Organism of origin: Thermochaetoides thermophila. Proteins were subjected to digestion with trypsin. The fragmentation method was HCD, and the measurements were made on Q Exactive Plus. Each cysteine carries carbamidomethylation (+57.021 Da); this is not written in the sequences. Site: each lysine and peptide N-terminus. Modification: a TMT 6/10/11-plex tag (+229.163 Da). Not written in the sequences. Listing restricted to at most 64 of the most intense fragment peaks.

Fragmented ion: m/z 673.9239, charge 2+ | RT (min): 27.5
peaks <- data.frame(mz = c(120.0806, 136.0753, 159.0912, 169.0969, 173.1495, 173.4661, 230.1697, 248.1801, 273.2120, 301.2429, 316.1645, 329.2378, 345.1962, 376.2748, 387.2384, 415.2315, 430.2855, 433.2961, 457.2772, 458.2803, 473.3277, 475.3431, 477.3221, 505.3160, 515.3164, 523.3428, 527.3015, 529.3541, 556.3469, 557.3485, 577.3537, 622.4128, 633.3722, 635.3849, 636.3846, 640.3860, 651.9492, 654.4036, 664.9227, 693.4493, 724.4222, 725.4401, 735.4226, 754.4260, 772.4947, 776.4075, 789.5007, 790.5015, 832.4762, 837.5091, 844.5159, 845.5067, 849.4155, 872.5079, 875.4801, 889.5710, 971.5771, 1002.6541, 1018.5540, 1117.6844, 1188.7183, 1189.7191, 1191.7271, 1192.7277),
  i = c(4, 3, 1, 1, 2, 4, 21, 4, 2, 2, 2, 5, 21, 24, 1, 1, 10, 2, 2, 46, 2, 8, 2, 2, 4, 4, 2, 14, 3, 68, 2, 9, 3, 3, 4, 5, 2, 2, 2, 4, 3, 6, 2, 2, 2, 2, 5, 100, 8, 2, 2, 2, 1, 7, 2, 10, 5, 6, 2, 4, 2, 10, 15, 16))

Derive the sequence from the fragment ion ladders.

For the precursor at m/z 673.9239 in charge state 2+, the neutral mass is 1345.833 Da.

y ions: C-terminus first, starting mass water plus a proton (19.018):
y1 376.2748: +357.2570 = K(+229.16)
y2 475.3431: +99.0683 = V
y3 622.4128: +147.0697 = F
y4 693.4493: +71.0365 = A
y5 790.5015: +97.0522 = P
y6 889.5710: +99.0695 = V
y7 1002.6541: +113.0831 = L/I
MH+ - last y ion: 344.19 = D with the terminal +229.16

From a start of one proton (1.007), the b ions read from the N-terminal end:
b1 345.1962: +344.1889 = D with the terminal +229.16
b2 458.2803: +113.0841 = L/I
b3 557.3485: +99.0682 = V
b4 654.4036: +97.0551 = P
b5 725.4401: +71.0365 = A
b6 872.5079: +147.0678 = F
b7 971.5771: +99.0692 = V
Whole peptide (MH+, less water) minus the last b ion: 357.25 = K(+229.16)

It matches DLVPAFVK, which is 1345.838 Da by calculation. The masses do not tell L from I, so that choice is not read from the ladders.

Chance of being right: 99%
Identified fragments: 120.0806: immonium F; 169.0969: int(PA); 230.1697: tag ion; 316.1645: int(PAF); 345.1962: b1; 376.2748: y1; 387.2384: y5-NH3^2+; 415.2315: int(VPAF); 430.2855: a2; 458.2803: b2; 475.3431: y2; 529.3541: a3; 557.3485: b3; 622.4128: y3; 654.4036: b4; 664.9227: parent-H2O^2+; 693.4493: y4; 725.4401: b5; 790.5015: y5; 844.5159: a6; 872.5079: b6; 889.5710: y6; 971.5771: b7; 1002.6541: y7